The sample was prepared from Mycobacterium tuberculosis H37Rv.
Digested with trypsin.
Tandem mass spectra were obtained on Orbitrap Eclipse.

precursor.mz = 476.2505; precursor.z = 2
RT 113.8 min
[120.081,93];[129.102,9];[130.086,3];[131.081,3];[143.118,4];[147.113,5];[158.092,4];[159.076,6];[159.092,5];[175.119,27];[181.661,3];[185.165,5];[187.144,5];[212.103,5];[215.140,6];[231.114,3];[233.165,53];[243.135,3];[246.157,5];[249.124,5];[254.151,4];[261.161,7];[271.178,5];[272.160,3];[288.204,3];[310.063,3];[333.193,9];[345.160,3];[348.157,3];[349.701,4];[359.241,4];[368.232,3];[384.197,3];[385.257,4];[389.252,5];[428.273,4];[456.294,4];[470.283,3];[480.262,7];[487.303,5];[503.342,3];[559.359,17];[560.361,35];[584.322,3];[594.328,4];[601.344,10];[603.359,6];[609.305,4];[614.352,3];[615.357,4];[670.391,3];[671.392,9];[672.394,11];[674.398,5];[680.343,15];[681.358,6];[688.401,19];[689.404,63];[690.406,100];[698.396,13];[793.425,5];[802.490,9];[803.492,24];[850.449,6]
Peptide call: TGLAEFWK, 0.99
Error: +0.3 ppm
Intensity explained: 25%
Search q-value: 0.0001
Source protein: Protein NrdI (nrdI, P9WIZ3)
Stretches of unproven order: none
Peak identities: 120.081 immonium F | 129.102 y1-H2O | 130.086 y1-NH3 | 131.081 a2 | 147.113 y1 | 159.076 b2 | 159.092 immonium W | 254.151 b3-H2O | 272.160 b3 | 333.193 y2 | 348.157 internal AEF | 480.262 y3 | 609.305 y4 | 680.343 y5 | 793.425 y6 | 850.449 y7
Probable second peptide in the scan: LKLDGSIPNQLAR (3+), giving 175.119 y1 | 246.157 y2 | 359.241 y3 | 487.303 y4 | 601.344 y5 | 614.352 b6 | 698.396 y6